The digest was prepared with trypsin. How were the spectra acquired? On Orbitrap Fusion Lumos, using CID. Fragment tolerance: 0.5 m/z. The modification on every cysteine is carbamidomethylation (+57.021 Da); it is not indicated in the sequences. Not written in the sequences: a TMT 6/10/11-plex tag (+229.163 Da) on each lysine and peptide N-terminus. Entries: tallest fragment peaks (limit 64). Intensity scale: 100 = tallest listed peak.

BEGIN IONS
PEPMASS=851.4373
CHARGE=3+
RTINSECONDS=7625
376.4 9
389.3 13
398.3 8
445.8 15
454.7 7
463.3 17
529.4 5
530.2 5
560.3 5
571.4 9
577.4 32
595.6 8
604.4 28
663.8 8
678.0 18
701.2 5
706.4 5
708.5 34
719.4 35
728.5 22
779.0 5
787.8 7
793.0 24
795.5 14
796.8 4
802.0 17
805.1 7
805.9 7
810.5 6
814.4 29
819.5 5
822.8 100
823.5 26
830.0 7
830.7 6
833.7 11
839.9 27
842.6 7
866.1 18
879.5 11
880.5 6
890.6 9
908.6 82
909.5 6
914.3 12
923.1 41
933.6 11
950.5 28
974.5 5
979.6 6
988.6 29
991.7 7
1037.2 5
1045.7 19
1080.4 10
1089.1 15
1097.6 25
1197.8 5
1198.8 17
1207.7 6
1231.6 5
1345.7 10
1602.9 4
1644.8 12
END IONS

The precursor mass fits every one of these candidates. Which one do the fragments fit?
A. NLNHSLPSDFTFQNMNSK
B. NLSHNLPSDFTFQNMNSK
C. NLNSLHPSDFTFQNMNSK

Result: A, NLNHSLPSDFTFQNMNSK.

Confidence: very high, 99%
Explained peaks:
  822.8 y12²⁺ or y5
  908.6 b6
  923.1 y14²⁺ or b14²⁺
  719.4 b11-H2O²⁺
  708.5 y4 or b4
  577.4 y3
  988.6 b15²⁺ or b7-NH3
  604.4 b9²⁺
  950.5 y6
  1097.6 y7
  793.0 b12-H2O²⁺
  728.5 b11²⁺
  1045.7 b16²⁺
  866.1 b13²⁺
  678.0 b10²⁺
  463.3 y2
  1198.8 y8
  802.0 b12²⁺
  1089.1 b17²⁺
  795.5 b5
  1644.8 y12
  879.5 y13²⁺
  933.6 y6-NH3
  1345.7 y9
  890.6 b6-H2O
  571.4 b3
  376.4 y1
  398.3 b5²⁺
  991.7 y15²⁺
  454.7 b6²⁺
  979.6 b15-H2O²⁺
  909.5 b6 iso1
  1207.7 b9
  560.3 y3-NH3
  1602.9 b12